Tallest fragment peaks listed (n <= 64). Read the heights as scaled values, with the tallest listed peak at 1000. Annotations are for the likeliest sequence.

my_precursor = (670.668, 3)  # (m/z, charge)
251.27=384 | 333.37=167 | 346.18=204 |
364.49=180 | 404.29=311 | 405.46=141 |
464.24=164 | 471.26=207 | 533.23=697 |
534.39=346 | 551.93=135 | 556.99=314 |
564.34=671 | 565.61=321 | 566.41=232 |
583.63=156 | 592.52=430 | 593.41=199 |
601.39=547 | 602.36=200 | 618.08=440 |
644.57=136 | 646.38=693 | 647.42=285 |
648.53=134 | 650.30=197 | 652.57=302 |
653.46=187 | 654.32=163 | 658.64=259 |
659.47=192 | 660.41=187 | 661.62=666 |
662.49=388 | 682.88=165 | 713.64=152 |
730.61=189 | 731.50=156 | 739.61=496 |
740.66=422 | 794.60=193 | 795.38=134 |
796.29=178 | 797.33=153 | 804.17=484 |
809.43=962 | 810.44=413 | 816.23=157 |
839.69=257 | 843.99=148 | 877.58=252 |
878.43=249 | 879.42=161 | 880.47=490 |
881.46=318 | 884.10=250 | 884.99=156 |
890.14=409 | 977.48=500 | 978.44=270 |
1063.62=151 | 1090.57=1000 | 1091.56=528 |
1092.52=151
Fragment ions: y4 = 404.29, y5 +E = 533.23, y6 +I = 646.38, y7 +Y = 809.43, y8 +A = 880.47, y17^3 = 618.08, b5 = 471.26, b8 +PLD = 796.29, b11^2 +GNY = 565.61, b12^2 +A = 601.39, b13^2 +Y = 682.88, b14^2 +I = 739.61, b15^2 +E = 804.17, b16^2 +A = 839.69, b17^2 +T = 890.14, b14-H2O^2 = 730.61, y15^3 or b11-H2O^2 = 556.99, y6+i = 647.42, y7+i = 810.44, y8+i = 881.46
Proposed peptides:
1) TGPSKPLDGNYAYIEATGR, 99%
Modifications: none
Formula: C88H136N24O30
Calculated monoisotopic mass: 2008.9854 Da
Matched intensity: 41%
Bond coverage: 10 of 18
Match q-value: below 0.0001
Source protein: Metalloendopeptidase (CGI_10025876, K1QWK6)
Protein's organism: Magallana gigas
Order taken from the database: T1-G2, P3-K5, P6-D8, G9-Y11, G18-R19

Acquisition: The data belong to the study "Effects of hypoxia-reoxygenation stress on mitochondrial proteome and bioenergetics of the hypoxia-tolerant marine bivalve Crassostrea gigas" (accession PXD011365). The origin of the sample is Magallana gigas. The sample: material: gill mitochondria; extract: phosphoprotein-enriched mitochondrial proteins. The proteins underwent trypsin digestion. Fragment m/z values are accurate only to about 0.5.